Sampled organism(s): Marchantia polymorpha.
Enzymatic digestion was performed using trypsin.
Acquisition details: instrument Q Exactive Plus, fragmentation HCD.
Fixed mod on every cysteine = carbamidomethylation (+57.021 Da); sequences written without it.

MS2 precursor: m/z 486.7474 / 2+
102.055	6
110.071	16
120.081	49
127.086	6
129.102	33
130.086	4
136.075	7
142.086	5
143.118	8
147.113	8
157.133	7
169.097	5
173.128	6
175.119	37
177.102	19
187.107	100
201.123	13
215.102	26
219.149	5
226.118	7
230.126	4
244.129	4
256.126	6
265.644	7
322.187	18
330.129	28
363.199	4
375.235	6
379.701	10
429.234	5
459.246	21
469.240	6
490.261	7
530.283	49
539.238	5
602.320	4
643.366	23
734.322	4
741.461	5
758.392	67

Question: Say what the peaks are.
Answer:
y1 +R	175.12
y2 +F	322.19
y3 +H	459.25
y4 +A	530.28
y4(2+)	265.64
y5 +I	643.37
y6 +D	758.39
y6(2+)	379.70
y7(2+) +V	429.23
b2 +DV	215.10
b3 +D	330.13
a2	187.11
immonium H	110.07
immonium F	120.08

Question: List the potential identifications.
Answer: DVDIAHFR 0.99

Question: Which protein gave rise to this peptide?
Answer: D-2-hydroxyglutarate dehydrogenase (Mp_1g03130, A0AAF6AKZ4), residues 104 to 111 (other genes whose proteins hold it: 1).

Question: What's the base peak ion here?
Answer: Ion: a2. m/z: 187.107. Corresponds to the first 2 residues (DV), charge 1+, minus CO.

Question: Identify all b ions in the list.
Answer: b2 and b3.